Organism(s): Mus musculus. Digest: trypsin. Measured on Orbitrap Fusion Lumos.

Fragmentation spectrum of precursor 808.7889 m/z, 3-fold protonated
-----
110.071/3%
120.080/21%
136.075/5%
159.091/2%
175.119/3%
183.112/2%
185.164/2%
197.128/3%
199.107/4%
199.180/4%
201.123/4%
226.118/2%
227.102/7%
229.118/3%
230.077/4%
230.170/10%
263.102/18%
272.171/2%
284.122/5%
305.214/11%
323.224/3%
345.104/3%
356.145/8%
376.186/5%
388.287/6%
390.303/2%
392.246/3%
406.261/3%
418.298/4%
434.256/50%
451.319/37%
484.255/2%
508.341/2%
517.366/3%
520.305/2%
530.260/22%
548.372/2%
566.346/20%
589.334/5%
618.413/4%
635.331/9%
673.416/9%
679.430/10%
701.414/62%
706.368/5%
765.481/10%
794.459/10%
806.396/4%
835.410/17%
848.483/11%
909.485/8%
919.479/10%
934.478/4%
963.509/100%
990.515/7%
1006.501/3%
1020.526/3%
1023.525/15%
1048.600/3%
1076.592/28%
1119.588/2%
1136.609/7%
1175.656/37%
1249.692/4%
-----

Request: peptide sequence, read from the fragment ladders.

The uncharged mass of the precursor at m/z 808.7889 (3+) is 2423.345 Da.

y series, reading in from the C-terminus, initial value water plus a proton (19.018):
y1 451.319: +432.301 = K(+304.21)
y2 566.346: +115.027 = D
y3 679.430: +113.084 = L/I
y4 794.459: +115.029 = D
y5 909.485: +115.026 = D
y6 1023.525: +114.040 = N
y7 1136.609: +113.084 = L/I
y8 1249.692: +113.083 = L/I
Delta (MH+ - last y): 1174.66 = a gap, left open

From the N-terminus, the b series, with one proton (1.007) as its origin:
b1 434.256: +433.249 = E with the terminal +304.21
b? 701.414: +267.158 = a gap, left open
b? 848.483: +147.069 = F
b? 963.509: +115.026 = D
b? 1076.592: +113.083 = L/I
b? 1175.656: +99.064 = V

Partial sequence: [+304.2071]-E[gap 267.158]FDLVLLNDDLDK[+304.2071]. Each L may be isoleucine.

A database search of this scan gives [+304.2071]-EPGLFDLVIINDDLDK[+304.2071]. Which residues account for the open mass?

267.158 = PGL (calculated 267.158)
The peptide's calculated mass is 2423.344 Da.

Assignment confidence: near certain
Ion assignments:
| m/z | ion |
|---|---|
| 120.080 | immonium F |
| 201.123 | internal DL-28 |
| 229.118 | internal DL |
| 230.077 | internal ND |
| 263.102 | internal FD |
| 305.214 | whole tag |
| 345.104 | internal NDD |
| 376.186 | internal LFD |
| 406.261 | a1 |
| 434.256 | b1 |
| 451.319 | y1 |
| 530.260 | internal PGLFD |
| 566.346 | y2 |
| 673.416 | a4 |
| 679.430 | y3 |
| 701.414 | b4 |
| 794.459 | y4 |
| 848.483 | b5 |
| 909.485 | y5 |
| 963.509 | b6 |
| 1006.501 | y6-17 |
| 1023.525 | y6 |
| 1048.600 | a7 |
| 1076.592 | b7 |
| 1119.588 | y7-17 |
| 1136.609 | y7 |
| 1175.656 | b8 |
| 1249.692 | y8 |